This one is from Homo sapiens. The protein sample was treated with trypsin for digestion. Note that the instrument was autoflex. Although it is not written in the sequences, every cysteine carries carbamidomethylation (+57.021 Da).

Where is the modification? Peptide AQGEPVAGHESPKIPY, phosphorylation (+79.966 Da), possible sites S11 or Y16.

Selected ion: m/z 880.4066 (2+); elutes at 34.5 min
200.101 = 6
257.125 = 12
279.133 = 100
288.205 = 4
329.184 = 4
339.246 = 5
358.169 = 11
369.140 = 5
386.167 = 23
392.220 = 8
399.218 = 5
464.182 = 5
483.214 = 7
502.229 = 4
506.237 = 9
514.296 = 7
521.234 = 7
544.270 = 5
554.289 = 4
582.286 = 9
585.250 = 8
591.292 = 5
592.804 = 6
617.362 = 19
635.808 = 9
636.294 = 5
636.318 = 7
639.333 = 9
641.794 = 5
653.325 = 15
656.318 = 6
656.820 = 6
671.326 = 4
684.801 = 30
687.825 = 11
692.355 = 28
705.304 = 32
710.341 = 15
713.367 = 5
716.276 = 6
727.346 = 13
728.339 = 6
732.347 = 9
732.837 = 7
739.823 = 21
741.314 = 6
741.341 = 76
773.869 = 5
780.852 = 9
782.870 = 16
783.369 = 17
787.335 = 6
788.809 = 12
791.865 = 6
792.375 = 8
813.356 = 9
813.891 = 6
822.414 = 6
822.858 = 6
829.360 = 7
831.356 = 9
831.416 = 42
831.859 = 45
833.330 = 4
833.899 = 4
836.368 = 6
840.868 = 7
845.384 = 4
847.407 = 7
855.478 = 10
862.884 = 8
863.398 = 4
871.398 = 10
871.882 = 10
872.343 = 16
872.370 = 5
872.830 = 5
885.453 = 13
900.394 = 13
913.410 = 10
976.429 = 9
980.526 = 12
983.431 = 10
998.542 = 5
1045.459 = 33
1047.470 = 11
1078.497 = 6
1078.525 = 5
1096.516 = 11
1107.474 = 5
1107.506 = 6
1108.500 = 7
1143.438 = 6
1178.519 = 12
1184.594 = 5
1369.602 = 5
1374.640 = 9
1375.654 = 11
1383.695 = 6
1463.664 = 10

The ion evidence from y2 at 279.133, b13++ at 684.801 and b14++ at 741.341 matches a modified S11 and not a modification on Y16. The answer is S11, corresponding to AQGEPVAGHES[Phospho]PKIPY.

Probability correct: 0.99
Labelled peaks: 200.101 -> b2 | 257.125 -> b3 | 279.133 -> y2 | 358.169 -> a4 | 369.140 -> b4-NH3 | 386.167 -> b4 | 392.220 -> y3 | 483.214 -> b5 | 506.237 -> int(S[Phospho]PKI) | 554.289 -> a6 | 582.286 -> b6 | 617.362 -> y5 | 635.808 -> b13-H3PO4++ | 636.294 -> b7-NH3 | 653.325 -> b7 | 684.801 -> b13++ | 687.825 -> y12++ | 692.355 -> b14-H3PO4++ | 710.341 -> b8 | 732.347 -> b14-H2O++ | 732.837 -> b14-NH3++ | 741.341 -> b14++ | 780.852 -> y14++ | 831.416 -> precursor-H3PO4++ | 836.368 -> y15-NH3++ | 847.407 -> b9 | 871.398 -> precursor-H2O++ | 871.882 -> precursor-NH3++ | 913.410 -> y7 | 976.429 -> b10 | 1045.459 -> b11-H3PO4 | 1107.474 -> y9 | 1143.438 -> b11 | 1178.519 -> y10 | 1374.640 -> y12 | 1375.654 -> y12 M+1 | 1383.695 -> b14-H3PO4 | 1463.664 -> b14-H2O